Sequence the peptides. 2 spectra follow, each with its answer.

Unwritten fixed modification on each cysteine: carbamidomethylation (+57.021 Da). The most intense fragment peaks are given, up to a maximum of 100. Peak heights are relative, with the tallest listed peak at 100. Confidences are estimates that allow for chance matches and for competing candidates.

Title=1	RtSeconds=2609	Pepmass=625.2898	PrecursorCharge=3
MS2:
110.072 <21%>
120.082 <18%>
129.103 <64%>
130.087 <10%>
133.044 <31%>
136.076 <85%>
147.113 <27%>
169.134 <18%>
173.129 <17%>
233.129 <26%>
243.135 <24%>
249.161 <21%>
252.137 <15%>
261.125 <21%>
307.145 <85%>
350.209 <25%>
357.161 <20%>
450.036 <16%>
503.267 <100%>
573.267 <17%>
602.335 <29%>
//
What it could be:
* YPYTGQDCSTVVPVCK 90%
Modifications: only the fixed ones | Mass error: +4.8 ppm | Bonds covered: 5 of 15
Matched peaks: y4 (503.267); immonium Y (136.076); y2 (307.145); y1-H2O (129.103); immonium C(cam) (133.044); y5 (602.335); y1 (147.113); a2 (233.129); b2 (261.125); internal PVC (357.161); y4++ (252.137); y1-NH3 (130.087)

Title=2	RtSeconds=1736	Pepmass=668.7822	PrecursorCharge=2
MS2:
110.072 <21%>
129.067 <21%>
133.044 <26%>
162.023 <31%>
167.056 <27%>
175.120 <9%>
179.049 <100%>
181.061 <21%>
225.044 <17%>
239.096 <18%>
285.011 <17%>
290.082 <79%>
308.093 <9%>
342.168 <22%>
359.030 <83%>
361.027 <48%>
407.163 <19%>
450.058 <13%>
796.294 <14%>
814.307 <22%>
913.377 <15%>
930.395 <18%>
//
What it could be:
* QEYGHSEVVEC 85%
Modifications: only the fixed ones | Mass error: +7.3 ppm | Bonds covered: 3 of 10
Matched peaks: y1 (179.049); y2-H2O (290.082); immonium C(cam) (133.044); b7-NH3 (814.307); immonium H (110.072); y3 (407.163); b8 (930.395); b8-NH3 (913.377); y2 (308.093)

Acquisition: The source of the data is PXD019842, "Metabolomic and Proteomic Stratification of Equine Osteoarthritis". Species sampled: Equus caballus. Experimental condition: material: synovial fluid; extract: ProteoMiner depleted. Protein cleavage by trypsin. Acquisition instrument: Q Exactive.